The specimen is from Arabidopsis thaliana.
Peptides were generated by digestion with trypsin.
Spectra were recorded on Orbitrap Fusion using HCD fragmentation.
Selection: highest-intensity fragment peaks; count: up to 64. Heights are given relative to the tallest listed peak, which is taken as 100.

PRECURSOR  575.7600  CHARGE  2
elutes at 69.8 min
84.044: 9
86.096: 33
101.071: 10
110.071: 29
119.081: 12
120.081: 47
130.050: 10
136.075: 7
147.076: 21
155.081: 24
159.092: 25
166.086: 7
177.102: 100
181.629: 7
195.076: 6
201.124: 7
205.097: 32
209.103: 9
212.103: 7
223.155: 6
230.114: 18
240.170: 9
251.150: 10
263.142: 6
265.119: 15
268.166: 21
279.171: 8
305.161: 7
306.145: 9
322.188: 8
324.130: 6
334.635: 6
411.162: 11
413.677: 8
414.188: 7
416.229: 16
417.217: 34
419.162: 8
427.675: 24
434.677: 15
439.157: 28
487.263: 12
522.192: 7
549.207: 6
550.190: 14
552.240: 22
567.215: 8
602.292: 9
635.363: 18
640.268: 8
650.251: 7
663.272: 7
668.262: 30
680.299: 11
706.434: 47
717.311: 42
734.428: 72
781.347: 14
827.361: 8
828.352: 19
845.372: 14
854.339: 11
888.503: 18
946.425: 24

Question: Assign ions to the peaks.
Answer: 166.086 y1 +F, 279.171 y2 +I, 416.229 y3 +H, 487.263 y4 +A, 602.292 y5 +D, 717.311 y6 +D, 845.372 y7 +Q, 946.425 y8 +T, 205.097 b2 +GF, 306.145 b3 +T, 827.361 y7-18, 828.352 y7-17, 414.188 y7-18^2, 854.339 b8-18, 427.675 b8-18^2, 177.102 a2, 209.103 int AH, 212.103 int TQ-18, 223.155 int HI-28, 230.114 int TQ, 251.150 int HI, 322.188 int AHI, 324.130 int DAH, 439.157 int DDAH, 84.044 imm(Q-17), 86.096 imm(L/I), 101.071 imm(Q), 110.071 imm(H), 120.081 imm(F)

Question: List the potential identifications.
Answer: GFTQDDAHIF, 0.99

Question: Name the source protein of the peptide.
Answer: Threonine--tRNA ligase, chloroplastic/mitochondrial 2 (EMB2761, F4IFC5), residues 391 to 400 (other genes whose proteins hold it: 4).

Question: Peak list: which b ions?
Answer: b2 and b3.

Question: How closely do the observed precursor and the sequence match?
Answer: The calculated value is m/z 575.7618, and the resulting error is -3.2 ppm.